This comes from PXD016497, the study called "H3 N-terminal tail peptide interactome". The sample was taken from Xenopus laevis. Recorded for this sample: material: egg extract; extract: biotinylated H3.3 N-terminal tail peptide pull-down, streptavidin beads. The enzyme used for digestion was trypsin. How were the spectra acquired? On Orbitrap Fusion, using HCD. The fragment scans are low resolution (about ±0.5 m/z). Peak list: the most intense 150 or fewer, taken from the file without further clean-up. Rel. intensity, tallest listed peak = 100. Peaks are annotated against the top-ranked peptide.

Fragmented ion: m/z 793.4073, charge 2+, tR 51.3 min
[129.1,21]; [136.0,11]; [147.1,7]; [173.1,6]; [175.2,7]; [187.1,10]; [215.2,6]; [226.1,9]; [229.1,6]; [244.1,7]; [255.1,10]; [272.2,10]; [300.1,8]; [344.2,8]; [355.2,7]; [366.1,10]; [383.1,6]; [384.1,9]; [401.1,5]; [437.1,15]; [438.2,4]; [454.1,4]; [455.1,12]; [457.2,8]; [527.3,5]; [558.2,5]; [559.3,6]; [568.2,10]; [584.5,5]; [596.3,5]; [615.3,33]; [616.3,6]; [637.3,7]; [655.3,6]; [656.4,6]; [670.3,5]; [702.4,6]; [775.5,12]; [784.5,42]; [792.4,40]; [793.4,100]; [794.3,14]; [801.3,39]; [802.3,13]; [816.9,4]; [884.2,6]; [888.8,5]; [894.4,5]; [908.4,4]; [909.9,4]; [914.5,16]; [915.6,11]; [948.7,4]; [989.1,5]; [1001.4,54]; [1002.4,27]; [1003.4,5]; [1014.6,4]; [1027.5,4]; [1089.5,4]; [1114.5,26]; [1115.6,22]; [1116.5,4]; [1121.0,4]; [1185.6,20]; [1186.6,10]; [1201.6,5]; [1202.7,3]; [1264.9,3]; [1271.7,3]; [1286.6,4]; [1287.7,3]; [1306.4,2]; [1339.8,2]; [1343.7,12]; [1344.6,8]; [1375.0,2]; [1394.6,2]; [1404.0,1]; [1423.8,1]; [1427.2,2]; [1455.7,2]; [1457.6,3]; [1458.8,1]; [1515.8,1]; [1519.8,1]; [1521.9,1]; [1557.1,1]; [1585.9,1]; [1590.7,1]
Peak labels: y1 175.2; a2 215.2; b2-NH3 226.1; y2-NH3 255.1; y2 272.2; b3 300.1; b4-NH3 384.1; b4 401.1; b5-H2O 454.1; b5-NH3 455.1; y4 457.2; y5 558.2; b6-NH3 568.2; y6 615.3; y6 isotope 616.3; b7-NH3 655.3; p-H2O(2+) 784.5; y7 801.3; y7 isotope 802.3; y8 914.5; y8 isotope 915.6; y9 1001.4; y9 isotope 1002.4; y10 1114.5; y10 isotope 1115.6; y11 1185.6; b12 1186.6; y13 1343.7; y13 isotope 1344.6; b14-NH3 1394.6; y14 1457.6
Sequences that fit:
1) QNGTALSIWGTGQPR (0.99)
Formula: C68H108N22O22
Explained intensity: 51%
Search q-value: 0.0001
Precursor neutral mass: 1584.800 Da
Order taken from the database: none